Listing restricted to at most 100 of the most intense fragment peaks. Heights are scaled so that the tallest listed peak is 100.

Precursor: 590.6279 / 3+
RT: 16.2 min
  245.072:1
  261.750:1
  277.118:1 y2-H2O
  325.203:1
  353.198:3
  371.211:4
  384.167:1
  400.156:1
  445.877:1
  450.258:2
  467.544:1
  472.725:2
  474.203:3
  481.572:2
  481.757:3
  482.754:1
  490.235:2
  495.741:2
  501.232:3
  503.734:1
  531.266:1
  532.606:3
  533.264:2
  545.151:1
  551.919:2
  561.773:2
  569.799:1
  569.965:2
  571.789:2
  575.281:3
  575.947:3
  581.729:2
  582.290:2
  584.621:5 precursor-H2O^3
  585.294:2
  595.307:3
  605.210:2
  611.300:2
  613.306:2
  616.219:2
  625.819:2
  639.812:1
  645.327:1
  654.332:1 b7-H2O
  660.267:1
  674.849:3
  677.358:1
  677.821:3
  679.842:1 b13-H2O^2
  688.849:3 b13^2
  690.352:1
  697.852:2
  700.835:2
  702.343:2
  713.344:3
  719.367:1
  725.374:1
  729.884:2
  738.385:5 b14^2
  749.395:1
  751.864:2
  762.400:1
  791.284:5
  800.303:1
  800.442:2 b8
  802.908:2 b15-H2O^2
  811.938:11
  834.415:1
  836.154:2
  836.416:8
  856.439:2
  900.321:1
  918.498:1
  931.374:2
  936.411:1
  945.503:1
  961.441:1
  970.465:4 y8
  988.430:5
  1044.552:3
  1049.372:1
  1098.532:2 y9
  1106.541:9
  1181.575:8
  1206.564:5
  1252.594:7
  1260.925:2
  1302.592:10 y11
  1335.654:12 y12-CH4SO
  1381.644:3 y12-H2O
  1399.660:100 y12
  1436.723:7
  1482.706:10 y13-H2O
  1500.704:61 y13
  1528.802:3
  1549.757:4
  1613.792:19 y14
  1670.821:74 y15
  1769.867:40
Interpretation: VGITPGM[+15.9949]KDGEKFVFE
ID confidence: 0.98
Next best: n/a
Modifications: oxidation on M7; Formula: C80H124N18O25S; Mass error: -4.9 ppm; Bond coverage: 9 of 15; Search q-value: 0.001; From protein: DNaJ domain (Prokaryotic heat shock protein) (dnj-12, O45502); Residues: 211-226; Organism: Caenorhabditis elegans; Stretches of unproven order: G6-M7, D9-F13, F15-E16

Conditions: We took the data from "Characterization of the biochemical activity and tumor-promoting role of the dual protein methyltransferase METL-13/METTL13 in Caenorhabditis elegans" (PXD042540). Organism(s): Caenorhabditis elegans. Digestion: Glu-C.